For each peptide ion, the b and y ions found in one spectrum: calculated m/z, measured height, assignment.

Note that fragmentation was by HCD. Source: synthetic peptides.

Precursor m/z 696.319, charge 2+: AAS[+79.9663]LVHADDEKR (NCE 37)
> m/z: 143.081; Int: 30 "b2"
> m/z: 175.119; Int: 330 "y1"
> m/z: 303.214; Int: 290 "y2"
> m/z: 310.080; Int: 50 "b3"
> m/z: 432.257; Int: 240 "y3"
> m/z: 435.707; Int: 569 "y7^2+"
> m/z: 485.241; Int: 80 "y8^2+"
> m/z: 541.783; Int: 50 "y9^2+"
> m/z: 547.283; Int: 220 "y4"
> m/z: 662.310; Int: 240 "y5"
> m/z: 733.348; Int: 749 "y6"
> m/z: 870.406; Int: 999 "y7"
> m/z: 969.475; Int: 340 "y8"
> m/z: 1082.559; Int: 150 "y9"

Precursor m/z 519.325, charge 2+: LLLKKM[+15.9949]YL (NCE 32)
> m/z: 132.102; Int: 110 "y1"
> m/z: 227.175; Int: 999 "b2"
> m/z: 295.165; Int: 200 "y2"
> m/z: 340.259; Int: 60 "b3"
> m/z: 349.699; Int: 80 "y5^2+"
> m/z: 372.246; Int: 30 "b6^2+"
> m/z: 406.241; Int: 589 "y6^2+"
> m/z: 442.201; Int: 140 "y3"
> m/z: 453.778; Int: 80 "b7^2+"
> m/z: 462.783; Int: 869 "y7^2+"
> m/z: 468.354; Int: 20 "b4"
> m/z: 570.296; Int: 400 "y4"
> m/z: 596.449; Int: 100 "b5"
> m/z: 698.391; Int: 589 "y5"
> m/z: 743.485; Int: 70 "b6"
> m/z: 811.475; Int: 979 "y6"
> m/z: 906.548; Int: 60 "b7"
> m/z: 924.559; Int: 220 "y7"

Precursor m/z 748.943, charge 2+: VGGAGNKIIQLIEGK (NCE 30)
> m/z: 147.113; Int: 140 "y1"
> m/z: 157.097; Int: 30 "b2"
> m/z: 204.134; Int: 659 "y2"
> m/z: 214.119; Int: 230 "b3"
> m/z: 285.156; Int: 140 "b4"
> m/z: 333.177; Int: 699 "y3"
> m/z: 342.177; Int: 40 "b5"
> m/z: 446.261; Int: 490 "y4"
> m/z: 526.317; Int: 80 "b11^2+"
> m/z: 559.345; Int: 370 "y5"
> m/z: 578.358; Int: 110 "y10^2+"
> m/z: 584.315; Int: 460 "b7"
> m/z: 606.869; Int: 290 "y11^2+"
> m/z: 642.388; Int: 240 "y12^2+"
> m/z: 647.380; Int: 30 "b13^2+"
> m/z: 670.898; Int: 480 "y13^2+"
> m/z: 687.404; Int: 519 "y6"
> m/z: 697.399; Int: 430 "b8"
> m/z: 699.409; Int: 629 "y14^2+"
> m/z: 800.488; Int: 779 "y7"
> m/z: 810.483; Int: 310 "b9"
> m/z: 913.572; Int: 999 "y8"
> m/z: 938.542; Int: 180 "b10"
> m/z: 1051.626; Int: 270 "b11"
> m/z: 1164.710; Int: 250 "b12"
> m/z: 1212.731; Int: 390 "y11"
> m/z: 1293.753; Int: 150 "b13"

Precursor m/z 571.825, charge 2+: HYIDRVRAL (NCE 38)
> m/z: 132.102; Int: 99 "y1"
> m/z: 301.130; Int: 999 "b2"
> m/z: 307.708; Int: 241 "y5^2+"
> m/z: 414.214; Int: 99 "b3"
> m/z: 421.764; Int: 99 "y7^2+"
> m/z: 458.309; Int: 99 "y4"
> m/z: 470.759; Int: 198 "b7^2+"
> m/z: 503.296; Int: 187 "y8^2+"
> m/z: 506.278; Int: 121 "b8^2+"
> m/z: 529.241; Int: 307 "b4"
> m/z: 614.410; Int: 362 "y5"
> m/z: 729.437; Int: 99 "y6"
> m/z: 842.521; Int: 132 "y7"
> m/z: 1005.584; Int: 99 "y8"

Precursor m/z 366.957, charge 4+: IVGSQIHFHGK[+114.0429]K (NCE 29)
> m/z: 147.113; Int: 240 "y1"
> m/z: 213.160; Int: 160 "b2"
> m/z: 292.169; Int: 100 "y4^2+"
> m/z: 365.703; Int: 90 "y5^2+"
> m/z: 389.251; Int: 380 "y2"
> m/z: 399.216; Int: 140 "y9^3+"
> m/z: 434.233; Int: 779 "y6^2+"
> m/z: 446.272; Int: 619 "y3"
> m/z: 490.775; Int: 480 "y7^2+"
> m/z: 554.804; Int: 160 "y8^2+"
> m/z: 583.331; Int: 639 "y4"
> m/z: 598.320; Int: 829 "y9^2+"
> m/z: 626.831; Int: 999 "y10^2+"
> m/z: 730.399; Int: 709 "y5"
> m/z: 867.458; Int: 609 "y6"
> m/z: 980.542; Int: 120 "y7"

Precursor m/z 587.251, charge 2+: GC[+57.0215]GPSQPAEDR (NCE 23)
> m/z: 175.119; Int: 30 "y1"
> m/z: 218.059; Int: 240 "b2"
> m/z: 275.081; Int: 120 "b3"
> m/z: 290.146; Int: 100 "y2"
> m/z: 372.134; Int: 20 "b4"
> m/z: 419.188; Int: 50 "y3"
> m/z: 450.215; Int: 290 "y8^2+"
> m/z: 459.166; Int: 50 "b5"
> m/z: 478.725; Int: 999 "y9^2+"
> m/z: 490.226; Int: 30 "y4"
> m/z: 558.741; Int: 90 "y10^2+"
> m/z: 715.337; Int: 100 "y6"
> m/z: 755.314; Int: 30 "b8"
> m/z: 802.369; Int: 50 "y7"
> m/z: 884.357; Int: 60 "b9"
> m/z: 899.422; Int: 210 "y8"
> m/z: 956.443; Int: 450 "y9"
> m/z: 999.384; Int: 30 "b10"

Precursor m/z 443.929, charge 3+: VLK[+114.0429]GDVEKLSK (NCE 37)
> m/z: 147.113; Int: 490 "y1"
> m/z: 213.160; Int: 170 "b2"
> m/z: 234.145; Int: 789 "y2"
> m/z: 347.229; Int: 430 "y3"
> m/z: 455.298; Int: 110 "b3"
> m/z: 475.324; Int: 340 "y4"
> m/z: 559.314; Int: 230 "y9^2+"
> m/z: 604.366; Int: 440 "y5"
> m/z: 703.435; Int: 320 "y6"
> m/z: 818.462; Int: 150 "y7"
> m/z: 875.483; Int: 999 "y8"

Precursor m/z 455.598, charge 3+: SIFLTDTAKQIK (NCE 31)
> m/z: 147.113; Int: 280 "y1"
> m/z: 201.123; Int: 500 "b2"
> m/z: 260.197; Int: 100 "y2"
> m/z: 344.721; Int: 110 "y6^2+"
> m/z: 348.192; Int: 40 "b3"
> m/z: 388.255; Int: 70 "y3"
> m/z: 402.235; Int: 70 "y7^2+"
> m/z: 452.759; Int: 669 "y8^2+"
> m/z: 509.301; Int: 500 "y9^2+"
> m/z: 516.350; Int: 90 "y4"
> m/z: 553.298; Int: 10 "b10^2+"
> m/z: 582.835; Int: 999 "y10^2+"
> m/z: 587.388; Int: 120 "y5"
> m/z: 688.435; Int: 190 "y6"
> m/z: 803.462; Int: 250 "y7"
> m/z: 904.510; Int: 679 "y8"
> m/z: 1017.594; Int: 40 "y9"

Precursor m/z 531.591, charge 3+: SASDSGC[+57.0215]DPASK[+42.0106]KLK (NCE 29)
> m/z: 147.113; Int: 50 "y1"
> m/z: 159.076; Int: 310 "b2"
> m/z: 246.108; Int: 30 "b3"
> m/z: 260.197; Int: 30 "y2"
> m/z: 361.135; Int: 20 "b4"
> m/z: 388.292; Int: 30 "y3"
> m/z: 407.263; Int: 240 "y7^2+"
> m/z: 464.777; Int: 20 "y8^2+"
> m/z: 544.792; Int: 60 "y9^2+"
> m/z: 558.397; Int: 20 "y4"
> m/z: 573.303; Int: 140 "y10^2+"
> m/z: 616.819; Int: 440 "y11^2+"
> m/z: 645.429; Int: 80 "y5"
> m/z: 674.332; Int: 230 "y12^2+"
> m/z: 716.466; Int: 40 "y6"
> m/z: 717.848; Int: 999 "y13^2+"
> m/z: 753.367; Int: 60 "y14^2+"
> m/z: 813.519; Int: 370 "y7"
> m/z: 928.546; Int: 90 "y8"
> m/z: 1088.577; Int: 30 "y9"
> m/z: 1145.598; Int: 20 "y10"
> m/z: 1232.630; Int: 10 "y11"

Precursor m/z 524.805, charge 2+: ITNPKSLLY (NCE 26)
> m/z: 182.081; Int: 999 "y1"
> m/z: 215.139; Int: 480 "b2"
> m/z: 295.165; Int: 280 "y2"
> m/z: 329.182; Int: 80 "b3"
> m/z: 360.718; Int: 30 "y6^2+"
> m/z: 377.727; Int: 50 "b7^2+"
> m/z: 417.740; Int: 90 "y7^2+"
> m/z: 434.269; Int: 70 "b8^2+"
> m/z: 468.263; Int: 50 "y8^2+"
> m/z: 554.330; Int: 20 "b5"
> m/z: 623.376; Int: 90 "y5"
> m/z: 641.362; Int: 60 "b6"
> m/z: 720.429; Int: 759 "y6"
> m/z: 754.446; Int: 619 "b7"
> m/z: 834.472; Int: 739 "y7"
> m/z: 867.530; Int: 799 "b8"
> m/z: 935.520; Int: 350 "y8"

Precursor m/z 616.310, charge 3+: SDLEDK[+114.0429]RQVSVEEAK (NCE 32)
> m/z: 147.113; Int: 210 "y1"
> m/z: 203.066; Int: 390 "b2"
> m/z: 218.150; Int: 450 "y2"
> m/z: 288.155; Int: 30 "y5^2+"
> m/z: 316.150; Int: 190 "b3"
> m/z: 347.193; Int: 120 "y3"
> m/z: 445.193; Int: 80 "b4"
> m/z: 476.235; Int: 130 "y4"
> m/z: 523.285; Int: 130 "y9^2+"
> m/z: 543.762; Int: 30 "b8^2+"
> m/z: 560.220; Int: 20 "b5"
> m/z: 575.304; Int: 90 "y5"
> m/z: 593.297; Int: 40 "b9^2+"
> m/z: 636.813; Int: 20 "b10^2+"
> m/z: 644.354; Int: 529 "y10^2+"
> m/z: 662.336; Int: 410 "y6"
> m/z: 701.868; Int: 599 "y11^2+"
> m/z: 750.868; Int: 20 "b12^2+"
> m/z: 761.404; Int: 70 "y7"
> m/z: 766.389; Int: 999 "y12^2+"
> m/z: 822.931; Int: 639 "y13^2+"
> m/z: 880.445; Int: 130 "y14^2+"
> m/z: 889.463; Int: 50 "y8"
> m/z: 958.459; Int: 30 "b7"
> m/z: 1086.517; Int: 10 "b8"
> m/z: 1185.586; Int: 110 "b9"

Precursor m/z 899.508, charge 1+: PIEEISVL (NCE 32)
> m/z: 211.144; Int: 220 "b2"
> m/z: 231.170; Int: 40 "y2"
> m/z: 340.187; Int: 360 "b3"
> m/z: 469.229; Int: 999 "b4"
> m/z: 582.313; Int: 210 "b5"
> m/z: 669.345; Int: 120 "b6"

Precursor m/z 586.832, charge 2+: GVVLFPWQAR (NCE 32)
> m/z: 157.097; Int: 130 "b2"
> m/z: 175.119; Int: 30 "y1"
> m/z: 246.156; Int: 20 "y2"
> m/z: 256.166; Int: 500 "b3"
> m/z: 329.177; Int: 160 "y5^2+"
> m/z: 369.250; Int: 100 "b4"
> m/z: 374.215; Int: 20 "y3"
> m/z: 402.711; Int: 80 "y6^2+"
> m/z: 516.318; Int: 20 "b5"
> m/z: 560.294; Int: 50 "y4"
> m/z: 657.347; Int: 999 "y5"
> m/z: 804.415; Int: 579 "y6"
> m/z: 917.499; Int: 300 "y7"
> m/z: 1016.568; Int: 60 "y8"

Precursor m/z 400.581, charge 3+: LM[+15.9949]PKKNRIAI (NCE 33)
> m/z: 132.102; Int: 110 "y1"
> m/z: 203.139; Int: 60 "y2"
> m/z: 261.127; Int: 80 "b2"
> m/z: 357.735; Int: 50 "y6^2+"
> m/z: 421.782; Int: 290 "y7^2+"
> m/z: 442.760; Int: 40 "b7^2+"
> m/z: 470.309; Int: 999 "y8^2+"
> m/z: 472.324; Int: 40 "y4"
> m/z: 534.821; Int: 50 "b9^2+"
> m/z: 543.826; Int: 310 "y9^2+"
> m/z: 586.367; Int: 270 "y5"
> m/z: 714.462; Int: 639 "y6"
> m/z: 842.557; Int: 220 "y7"
> m/z: 939.610; Int: 20 "y8"